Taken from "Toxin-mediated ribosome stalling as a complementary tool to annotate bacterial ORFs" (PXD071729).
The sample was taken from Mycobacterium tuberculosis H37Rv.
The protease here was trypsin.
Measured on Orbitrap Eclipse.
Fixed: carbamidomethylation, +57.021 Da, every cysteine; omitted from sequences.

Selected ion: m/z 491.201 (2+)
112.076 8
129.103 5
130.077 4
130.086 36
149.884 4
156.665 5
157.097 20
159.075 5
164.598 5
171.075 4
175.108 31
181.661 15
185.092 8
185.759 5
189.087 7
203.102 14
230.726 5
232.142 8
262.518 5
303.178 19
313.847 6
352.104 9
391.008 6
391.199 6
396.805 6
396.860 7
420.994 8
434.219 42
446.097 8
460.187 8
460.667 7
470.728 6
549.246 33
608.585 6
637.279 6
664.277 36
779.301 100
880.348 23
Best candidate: TTDDDMAGR
ID confidence: very high, 99%
Modified residues: none; Theoretical neutral mass: 980.3869 Da; Intensity explained: 59%; Source protein: Long-chain-fatty-acid--AMP ligase FadD28 (fadD28, P9WQ59); Position in protein: 280-288; Species: Mycobacterium tuberculosis; Measured neutral mass: 980.387 Da; Residues whose order the peaks leave open: G8-R9
Fragment matches:
175.108 → a2
185.092 → b2-H2O
203.102 → b2
232.142 → y2
303.178 → y3
434.219 → y4
549.246 → y5
664.277 → y6
779.301 → y7
880.348 → y8